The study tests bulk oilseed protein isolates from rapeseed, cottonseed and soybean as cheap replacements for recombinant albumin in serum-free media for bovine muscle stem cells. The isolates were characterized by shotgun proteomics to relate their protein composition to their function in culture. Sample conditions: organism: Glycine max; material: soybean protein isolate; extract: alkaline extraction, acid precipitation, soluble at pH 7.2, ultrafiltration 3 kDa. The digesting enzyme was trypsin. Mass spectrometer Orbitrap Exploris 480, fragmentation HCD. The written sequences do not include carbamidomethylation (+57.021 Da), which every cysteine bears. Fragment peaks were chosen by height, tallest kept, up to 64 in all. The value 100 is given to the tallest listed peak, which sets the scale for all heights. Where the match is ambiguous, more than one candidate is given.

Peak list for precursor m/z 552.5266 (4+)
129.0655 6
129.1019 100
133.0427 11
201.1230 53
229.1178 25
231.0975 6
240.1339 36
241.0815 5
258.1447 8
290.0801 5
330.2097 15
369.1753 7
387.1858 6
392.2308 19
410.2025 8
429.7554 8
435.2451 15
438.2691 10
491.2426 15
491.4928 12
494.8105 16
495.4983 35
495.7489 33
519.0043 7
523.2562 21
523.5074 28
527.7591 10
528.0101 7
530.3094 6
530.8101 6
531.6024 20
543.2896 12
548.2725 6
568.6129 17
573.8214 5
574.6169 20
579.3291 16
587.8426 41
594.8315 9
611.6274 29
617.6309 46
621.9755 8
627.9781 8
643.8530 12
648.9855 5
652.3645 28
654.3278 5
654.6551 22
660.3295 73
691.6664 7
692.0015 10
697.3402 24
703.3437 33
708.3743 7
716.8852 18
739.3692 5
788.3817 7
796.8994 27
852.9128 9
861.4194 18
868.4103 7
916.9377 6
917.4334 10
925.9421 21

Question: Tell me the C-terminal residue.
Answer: P (proline).

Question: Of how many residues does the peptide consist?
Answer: Peptide length = 18 residues.

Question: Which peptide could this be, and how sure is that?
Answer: VEKEECEEGEIPRPRPRP, very strong, 99%

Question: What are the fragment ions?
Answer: 133.0427 is C(cam) immonium, 201.1230 is a2, 229.1178 is b2, 240.1339 is int(EK-H2O), 258.1447 is int(EK), 290.0801 is int(EC), 330.2097 is y8^3, 369.1753 is int(EKE-H2O), 387.1858 is int(EKE), 392.2308 is y10^3, 429.7554 is y7-NH3^2, 435.2451 is y11^3, 438.2691 is y7^2, 494.8105 is y8^2, 495.4983 is y16^4, 495.7489 is y16^4 13C, 527.7591 is y17^4, 528.0101 is y17^4 13C, 531.6024 is y13^3, 548.2725 is precursor-NH3^4, 574.6169 is y14^3, 579.3291 is y10-NH3^2, 587.8426 is y10^2, 617.6309 is y15^3, 643.8530 is y11-NH3^2, 652.3645 is y11^2, 660.3295 is y16^3, 703.3437 is y17^3, 708.3743 is y12-NH3^2, 716.8852 is y12^2, 788.3817 is y13-NH3^2, 796.8994 is y13^2, 852.9128 is y14-NH3^2, 861.4194 is y14^2, 916.9377 is y15-H2O^2, 917.4334 is y15-NH3^2, 925.9421 is y15^2